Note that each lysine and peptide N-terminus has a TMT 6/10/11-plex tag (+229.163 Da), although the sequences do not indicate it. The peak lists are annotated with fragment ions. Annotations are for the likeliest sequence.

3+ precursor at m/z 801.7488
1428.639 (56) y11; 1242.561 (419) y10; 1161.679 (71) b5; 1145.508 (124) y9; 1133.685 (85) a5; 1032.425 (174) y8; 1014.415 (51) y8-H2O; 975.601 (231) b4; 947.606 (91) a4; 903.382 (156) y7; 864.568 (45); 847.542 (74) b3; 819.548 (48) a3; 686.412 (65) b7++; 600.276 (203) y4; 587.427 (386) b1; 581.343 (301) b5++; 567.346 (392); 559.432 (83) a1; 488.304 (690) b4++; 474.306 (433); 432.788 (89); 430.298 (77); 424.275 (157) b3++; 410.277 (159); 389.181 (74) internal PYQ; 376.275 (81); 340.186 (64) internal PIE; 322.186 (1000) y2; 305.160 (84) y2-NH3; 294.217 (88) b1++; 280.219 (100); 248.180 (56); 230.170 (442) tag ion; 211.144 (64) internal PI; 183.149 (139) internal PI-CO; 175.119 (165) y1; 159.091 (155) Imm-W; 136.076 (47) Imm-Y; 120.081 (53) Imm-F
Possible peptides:
1. KPYQWPIETSDYDFR (prob. 99%)
Monoisotopic mass: 2402.2312 Da
Precursor error: -2.8 ppm
Matched intensity: 80%
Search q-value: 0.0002
Protein: Crossveinless d (cv-d, Q9VF24)
Protein positions: 1377-1391
Observed mass: 2402.225 Da

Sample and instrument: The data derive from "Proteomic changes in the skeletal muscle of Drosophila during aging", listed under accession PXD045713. The biological material was derived from Drosophila melanogaster. Conditions of this sample: run type: fraction series; strain: w1118; material: thorax (skeletal muscle), male; mixed conditions: age 1 week and 8 weeks; fraction: 1. The proteins had been digested by trypsin. Note that the data were acquired on Orbitrap Fusion with HCD fragmentation.